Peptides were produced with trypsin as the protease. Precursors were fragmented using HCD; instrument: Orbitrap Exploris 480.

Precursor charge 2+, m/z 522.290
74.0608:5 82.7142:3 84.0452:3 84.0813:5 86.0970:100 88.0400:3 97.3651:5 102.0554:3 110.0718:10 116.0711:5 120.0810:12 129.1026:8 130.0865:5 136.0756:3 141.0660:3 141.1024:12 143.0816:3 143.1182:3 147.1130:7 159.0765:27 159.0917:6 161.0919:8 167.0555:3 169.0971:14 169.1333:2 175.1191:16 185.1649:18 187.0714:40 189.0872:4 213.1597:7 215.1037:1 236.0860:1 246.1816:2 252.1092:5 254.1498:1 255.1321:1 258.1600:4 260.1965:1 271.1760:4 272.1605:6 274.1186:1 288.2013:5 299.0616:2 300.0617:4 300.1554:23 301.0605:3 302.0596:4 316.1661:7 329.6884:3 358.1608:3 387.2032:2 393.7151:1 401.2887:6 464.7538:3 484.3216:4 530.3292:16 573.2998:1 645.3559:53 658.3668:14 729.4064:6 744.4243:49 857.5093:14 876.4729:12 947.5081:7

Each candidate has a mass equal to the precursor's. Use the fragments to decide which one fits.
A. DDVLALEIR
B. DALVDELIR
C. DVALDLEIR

Option B, DALVDELIR.

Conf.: near certain
Matched peaks: 84.0452 -> E-H2O immonium, 86.0970 -> L/I immonium, 88.0400 -> a1, 102.0554 -> E immonium, 159.0765 -> a2, 175.1191 -> y1, 185.1649 -> int. LV-CO, 187.0714 -> b2, 213.1597 -> int. LV, 215.1037 -> int. VD, 271.1760 -> y2-NH3, 272.1605 -> a3, 288.2013 -> y2, 300.1554 -> b3, 358.1608 -> int. DEL, 401.2887 -> y3, 530.3292 -> y4, 645.3559 -> y5, 744.4243 -> y6, 857.5093 -> y7